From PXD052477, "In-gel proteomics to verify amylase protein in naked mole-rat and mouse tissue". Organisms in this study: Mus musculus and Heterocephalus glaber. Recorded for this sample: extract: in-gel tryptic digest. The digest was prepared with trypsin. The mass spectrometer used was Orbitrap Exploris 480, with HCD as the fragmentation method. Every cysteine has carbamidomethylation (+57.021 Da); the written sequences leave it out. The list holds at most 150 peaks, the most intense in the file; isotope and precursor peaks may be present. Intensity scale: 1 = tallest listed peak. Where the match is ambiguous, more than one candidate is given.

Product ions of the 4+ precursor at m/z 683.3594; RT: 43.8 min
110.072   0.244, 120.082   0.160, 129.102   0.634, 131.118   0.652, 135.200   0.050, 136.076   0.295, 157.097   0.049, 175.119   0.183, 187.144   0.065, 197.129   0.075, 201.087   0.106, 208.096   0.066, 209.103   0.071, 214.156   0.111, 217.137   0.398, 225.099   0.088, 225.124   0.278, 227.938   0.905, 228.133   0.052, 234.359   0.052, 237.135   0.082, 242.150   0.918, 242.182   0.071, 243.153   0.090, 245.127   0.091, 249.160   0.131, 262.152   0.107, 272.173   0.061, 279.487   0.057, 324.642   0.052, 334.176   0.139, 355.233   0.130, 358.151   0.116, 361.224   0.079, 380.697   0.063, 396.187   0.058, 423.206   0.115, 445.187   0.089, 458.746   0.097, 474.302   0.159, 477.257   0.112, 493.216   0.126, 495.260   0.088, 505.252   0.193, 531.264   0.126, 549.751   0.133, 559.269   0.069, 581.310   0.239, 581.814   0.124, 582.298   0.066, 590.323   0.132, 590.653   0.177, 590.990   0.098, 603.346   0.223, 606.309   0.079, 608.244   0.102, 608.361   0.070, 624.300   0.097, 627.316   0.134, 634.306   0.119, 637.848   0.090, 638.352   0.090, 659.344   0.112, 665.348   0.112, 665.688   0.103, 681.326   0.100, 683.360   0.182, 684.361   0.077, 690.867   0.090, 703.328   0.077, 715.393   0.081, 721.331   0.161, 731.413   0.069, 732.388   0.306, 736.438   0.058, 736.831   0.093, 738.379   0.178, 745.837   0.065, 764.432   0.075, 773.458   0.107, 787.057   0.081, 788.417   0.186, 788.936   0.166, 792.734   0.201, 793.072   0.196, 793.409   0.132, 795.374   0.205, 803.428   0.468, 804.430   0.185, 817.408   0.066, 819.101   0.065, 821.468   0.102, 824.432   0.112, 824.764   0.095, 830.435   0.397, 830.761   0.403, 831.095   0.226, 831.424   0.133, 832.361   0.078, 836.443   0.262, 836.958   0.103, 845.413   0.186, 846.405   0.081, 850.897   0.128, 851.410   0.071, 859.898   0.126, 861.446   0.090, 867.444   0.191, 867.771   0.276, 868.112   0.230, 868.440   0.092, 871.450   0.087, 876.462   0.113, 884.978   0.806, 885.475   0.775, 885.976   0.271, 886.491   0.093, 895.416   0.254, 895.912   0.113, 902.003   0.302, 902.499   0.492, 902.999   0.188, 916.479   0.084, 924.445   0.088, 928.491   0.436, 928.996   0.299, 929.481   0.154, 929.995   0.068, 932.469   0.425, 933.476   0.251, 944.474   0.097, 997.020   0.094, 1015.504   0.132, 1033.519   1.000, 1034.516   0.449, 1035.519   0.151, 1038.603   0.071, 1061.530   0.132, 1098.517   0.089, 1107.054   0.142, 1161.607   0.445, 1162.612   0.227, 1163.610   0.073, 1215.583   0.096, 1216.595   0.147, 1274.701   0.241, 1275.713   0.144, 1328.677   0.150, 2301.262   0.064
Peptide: LQLYGYHSPPNSVLKTEAEELVSR
Probability correct: 99%
Modifications: none; Chemical formula: C122H192N32O39; Precursor error: +2.2 ppm; Bonds covered: 18 of 23; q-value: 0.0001; Measured neutral mass: 2729.408 Da; Order not fixed by the main ion series: L1-Q2, G5-Y6, P10-V13
Interpreted peaks: y1 +R at 175.12, y2 +S at 262.15, y3 +V at 361.22, y4 +L at 474.30, y5 +E at 603.35, y6 +E at 732.39, y7 +A at 803.43, y8 +E at 932.47, y9 +T at 1033.52, y10 +K at 1161.61, y10++ at 581.31, y11 +L at 1274.70, y11++ at 637.85, y15++ at 836.44, y16++ +P at 884.98, y16+++ at 590.32, y17++ +S at 928.49, y18++ +H at 997.02, y20++ +GY at 1107.05, y21+++ +Y at 792.73, y22+++ +L at 830.44, b2 +LQ at 242.15, b3 +L at 355.23, b6 +YGY at 738.38, y2-NH3 at 245.13, y9-H2O at 1015.50, y16-NH3++ at 876.46, b2-NH3 at 225.12, b8-H2O at 944.47, a2 at 214.16, prec++++ at 683.36, int(EA) at 201.09, int(HS) at 225.10, int(LYG) at 334.18, int(GYH) at 358.15, int(SPPN) at 396.19, int(GYHS) at 445.19, int(PPNSV) at 495.26, imm(H) at 110.07, imm(Y) at 136.08, b2 M+1 at 243.15, y10++ M+1 at 581.81, y16+++ M+1 at 590.65, y16+++ M+2 at 590.99, y11++ M+1 at 638.35, y21+++ M+1 at 793.07, y21+++ M+2 at 793.41, y7 M+1 at 804.43, y16++ M+1 at 885.48, y16++ M+2 at 885.98, y17++ M+1 at 929.00, y8 M+1 at 933.48, y9 M+1 at 1034.52, y9 M+2 at 1035.52, y10 M+1 at 1162.61, y10 M+2 at 1163.61, y11 M+1 at 1275.71